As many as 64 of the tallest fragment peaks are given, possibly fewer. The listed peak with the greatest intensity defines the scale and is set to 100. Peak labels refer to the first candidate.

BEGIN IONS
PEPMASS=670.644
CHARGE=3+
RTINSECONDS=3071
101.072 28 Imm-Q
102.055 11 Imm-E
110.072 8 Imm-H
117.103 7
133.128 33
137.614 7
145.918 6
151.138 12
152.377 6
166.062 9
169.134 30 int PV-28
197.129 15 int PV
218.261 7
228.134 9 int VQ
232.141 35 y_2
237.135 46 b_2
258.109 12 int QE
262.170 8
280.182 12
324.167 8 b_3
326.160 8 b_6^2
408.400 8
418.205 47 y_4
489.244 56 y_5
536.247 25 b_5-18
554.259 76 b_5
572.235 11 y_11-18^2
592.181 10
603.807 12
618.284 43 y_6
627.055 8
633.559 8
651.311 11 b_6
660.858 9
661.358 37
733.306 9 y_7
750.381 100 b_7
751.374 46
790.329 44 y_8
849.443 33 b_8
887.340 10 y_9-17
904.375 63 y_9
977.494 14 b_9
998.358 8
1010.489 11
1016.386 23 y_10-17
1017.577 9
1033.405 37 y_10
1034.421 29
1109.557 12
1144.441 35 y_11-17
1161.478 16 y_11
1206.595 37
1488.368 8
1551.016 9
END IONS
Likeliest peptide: VHSTEPVVQENGDEAGEGR (confidence 99%)
Explained intensity: 70%; Bond coverage: 14 of 18; Observed mass: 2008.910 Da; Residues the ladder does not order: V1-H2, T4-E5, G16-E17, G18-R19

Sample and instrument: Sample from Homo sapiens. Sample conditions: material: cultured cells; method: SILAC triplex (light, medium, heavy), Q Exactive HCD DDA; mixed cell types: embryonic stem cells, embryonic stem cell-derived MSC, bone marrow-derived MSC; extract: nuclear protein fraction; fraction: 1. Fragmentation was carried out by HCD.